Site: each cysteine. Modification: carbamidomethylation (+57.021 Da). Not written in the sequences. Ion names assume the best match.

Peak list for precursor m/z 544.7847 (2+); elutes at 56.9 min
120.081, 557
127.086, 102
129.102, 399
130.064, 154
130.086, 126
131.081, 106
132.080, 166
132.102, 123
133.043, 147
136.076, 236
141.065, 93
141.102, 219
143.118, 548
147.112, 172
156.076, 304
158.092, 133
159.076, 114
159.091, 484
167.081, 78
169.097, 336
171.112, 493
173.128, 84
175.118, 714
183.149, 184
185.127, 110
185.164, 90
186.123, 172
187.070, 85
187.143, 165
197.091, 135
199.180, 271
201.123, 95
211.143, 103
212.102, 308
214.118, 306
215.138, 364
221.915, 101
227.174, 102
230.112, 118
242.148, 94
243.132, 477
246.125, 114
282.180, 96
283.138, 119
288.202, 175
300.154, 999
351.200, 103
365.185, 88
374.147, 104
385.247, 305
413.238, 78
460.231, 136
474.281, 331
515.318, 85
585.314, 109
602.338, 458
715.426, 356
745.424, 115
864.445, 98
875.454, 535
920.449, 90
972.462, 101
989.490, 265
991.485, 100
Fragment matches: 175.118 (y(1) +R), 288.202 (y(2) +I), 474.281 (y(3) +W), 602.338 (y(4) +Q), 715.426 (y(5) +L), 875.454 (y(6) +C), 989.490 (y(7) +N), 214.118 (b(2) +VN), 374.147 (b(3) +C), 158.092 (y(1)-NH3), 585.314 (y(4)-NH3), 972.462 (y(7)-NH3), 197.091 (b(2)-NH3), 186.123 (a(2)), 133.043 (immonium C(cam)), 159.091 (immonium W)
Hits: {"VNCLQWIR": "very high"}
Theoretical neutral mass: 1087.5597 Da
Mass error: -4.4 ppm
Explained intensity: 32%
Bonds covered: 7 of 7
Order not fixed by the main ion series: none

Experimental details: Source organism: Mus musculus. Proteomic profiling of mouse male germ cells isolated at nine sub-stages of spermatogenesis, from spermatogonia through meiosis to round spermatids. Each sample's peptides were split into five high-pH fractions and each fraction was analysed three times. Conditions of this sample: material: male germ cells; fraction: fraction 5. Cleaved with trypsin. Instrument = Q Exactive HF; fragmentation = HCD.